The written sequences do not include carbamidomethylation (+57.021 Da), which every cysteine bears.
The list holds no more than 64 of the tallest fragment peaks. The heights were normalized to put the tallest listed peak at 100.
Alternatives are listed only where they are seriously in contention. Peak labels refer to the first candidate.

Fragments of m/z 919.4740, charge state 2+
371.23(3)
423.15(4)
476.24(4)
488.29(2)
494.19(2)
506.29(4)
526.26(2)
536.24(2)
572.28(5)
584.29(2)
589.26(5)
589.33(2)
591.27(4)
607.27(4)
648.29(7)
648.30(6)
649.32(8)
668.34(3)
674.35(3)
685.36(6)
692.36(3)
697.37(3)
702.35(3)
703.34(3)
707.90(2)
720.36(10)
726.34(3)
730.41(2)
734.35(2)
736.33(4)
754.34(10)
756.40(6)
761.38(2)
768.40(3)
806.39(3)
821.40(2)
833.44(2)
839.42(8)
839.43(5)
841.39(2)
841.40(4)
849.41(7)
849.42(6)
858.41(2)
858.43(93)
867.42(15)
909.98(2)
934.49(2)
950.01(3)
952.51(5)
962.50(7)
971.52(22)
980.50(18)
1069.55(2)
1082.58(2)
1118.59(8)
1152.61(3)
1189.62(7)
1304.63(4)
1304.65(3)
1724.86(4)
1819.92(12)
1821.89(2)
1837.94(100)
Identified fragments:
y4: 476.24
y5 +D: 591.27
y6 +G: 648.29
y7 +I: 761.38
y8 +P: 858.43
y9 +L: 971.52
y10 +F: 1118.59
y11 +A: 1189.62
y12 +D: 1304.65
y13++ +Y: 734.35
y15++ +GS: 806.39
y16 +L: 1724.86
b4: 371.23
b6 +YD: 649.32
b7 +A: 720.36
b8 +F: 867.42
b9 +L: 980.50
y8-NH3: 841.40
b7-H2O: 702.35
b8-H2O: 849.41
b9-H2O: 962.50
a7: 692.36
a8: 839.43
a9: 952.51
precursor: 1837.94
int. GSYD: 423.15
Sequence: LLGSYDAFLPIGDNNTK
Assignment confidence: very high
Also possible: none found
Modifications: none; Calculated mass: 1836.9258 Da; Precursor error: +4.2 ppm; Explained intensity: 72%; Bonds covered: 12 of 16; Neutral mass: 1836.933 Da; Termini: one end was not made by the enzyme

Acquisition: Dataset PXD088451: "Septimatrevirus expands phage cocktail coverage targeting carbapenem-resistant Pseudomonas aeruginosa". Protease used: trypsin. Data acquired on timsTOF HT.